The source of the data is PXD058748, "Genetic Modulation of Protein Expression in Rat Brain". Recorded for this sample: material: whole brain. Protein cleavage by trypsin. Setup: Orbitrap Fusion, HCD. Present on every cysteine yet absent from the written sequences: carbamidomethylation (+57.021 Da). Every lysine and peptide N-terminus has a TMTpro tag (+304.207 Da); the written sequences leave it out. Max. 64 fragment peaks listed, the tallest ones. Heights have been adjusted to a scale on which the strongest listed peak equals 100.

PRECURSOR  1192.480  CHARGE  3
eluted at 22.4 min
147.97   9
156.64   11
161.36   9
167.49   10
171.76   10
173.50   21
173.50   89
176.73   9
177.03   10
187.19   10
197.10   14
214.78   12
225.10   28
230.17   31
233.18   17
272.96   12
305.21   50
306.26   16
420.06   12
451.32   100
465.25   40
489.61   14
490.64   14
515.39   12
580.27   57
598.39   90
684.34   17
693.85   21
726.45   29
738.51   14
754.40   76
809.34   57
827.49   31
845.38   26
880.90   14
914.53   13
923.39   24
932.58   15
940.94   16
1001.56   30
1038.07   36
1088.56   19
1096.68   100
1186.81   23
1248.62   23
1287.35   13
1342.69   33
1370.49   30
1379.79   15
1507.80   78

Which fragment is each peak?
451.32	y1
598.39	y2
726.45	y3
827.49	y4
914.53	y5
1001.56	y6
1248.62	y8
845.38	y12^2+
880.90	y13^2+
465.25	b1
580.27	b2
809.34	b4
923.39	b5
1370.49	b9
684.34	y9-H2O^2+
1186.81	prec-NH3^3+
197.10	internal SH-CO
225.10	internal SH
305.21	intact tag

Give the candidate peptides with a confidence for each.
CDNDNDCGDNSDEAGCSHSCSSTQFK, probability 99%

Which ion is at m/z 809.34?
The identity of the m/z 809.34 peak is b4: the first 4 residues (CDND), charge 1+.

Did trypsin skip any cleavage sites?
No missed sites.